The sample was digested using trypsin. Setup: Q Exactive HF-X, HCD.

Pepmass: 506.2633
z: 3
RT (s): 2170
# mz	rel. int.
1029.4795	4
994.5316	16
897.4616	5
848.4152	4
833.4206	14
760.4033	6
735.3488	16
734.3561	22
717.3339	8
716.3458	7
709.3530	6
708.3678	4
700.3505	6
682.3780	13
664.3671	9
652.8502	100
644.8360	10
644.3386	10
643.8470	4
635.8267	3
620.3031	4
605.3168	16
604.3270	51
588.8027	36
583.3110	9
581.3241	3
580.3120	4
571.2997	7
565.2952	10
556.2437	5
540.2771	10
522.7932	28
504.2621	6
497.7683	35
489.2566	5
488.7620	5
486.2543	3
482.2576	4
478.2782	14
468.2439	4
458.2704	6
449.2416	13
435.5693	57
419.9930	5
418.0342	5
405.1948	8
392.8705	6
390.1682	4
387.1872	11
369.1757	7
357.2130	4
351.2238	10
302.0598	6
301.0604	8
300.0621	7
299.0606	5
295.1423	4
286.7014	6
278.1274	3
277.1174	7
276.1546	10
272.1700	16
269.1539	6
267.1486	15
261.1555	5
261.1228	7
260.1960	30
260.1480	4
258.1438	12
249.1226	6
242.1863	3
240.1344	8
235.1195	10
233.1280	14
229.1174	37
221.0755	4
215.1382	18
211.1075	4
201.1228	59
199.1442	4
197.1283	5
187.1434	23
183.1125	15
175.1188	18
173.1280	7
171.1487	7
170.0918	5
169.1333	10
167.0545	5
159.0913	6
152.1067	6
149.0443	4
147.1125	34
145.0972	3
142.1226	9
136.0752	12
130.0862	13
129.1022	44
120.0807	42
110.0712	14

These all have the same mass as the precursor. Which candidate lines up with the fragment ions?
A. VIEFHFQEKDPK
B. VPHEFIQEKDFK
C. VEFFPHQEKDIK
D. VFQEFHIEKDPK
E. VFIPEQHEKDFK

VEFFPHQEKDIK, labeled C. Compare the matched b and y ions: 2 for A, 4 for B, 10 for C, 3 for D and 4 for E.

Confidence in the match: firm
Fragment annotation:
y1 147.1125
y2 260.1960
y7(2+) 449.2416
y8 994.5316
y8(2+) 497.7683
y9(2+) 571.2997
y10(2+) 644.8360
y11(2+) 709.3530
b2 229.1174
b5 620.3031
y1-H2O 129.1022
y1-NH3 130.0862
y2-H2O 242.1863
y3-H2O 357.2130
y8-H2O(2+) 488.7620
y8-NH3(2+) 489.2566
y10-H2O(2+) 635.8267
y11-H2O(2+) 700.3505
b2-H2O 211.1075
a2 201.1228
internal EKDI 486.2543
Imm-H 110.0712
Imm-F 120.0807
Likely interfering peptide: EKEPVVVETVEEK (3+), giving b2 258.1438, y2 276.1546, b3 387.1872, y3 405.1948, y4 504.2621, b5 583.3110, b6 682.3780, y6 734.3561, y7 833.4206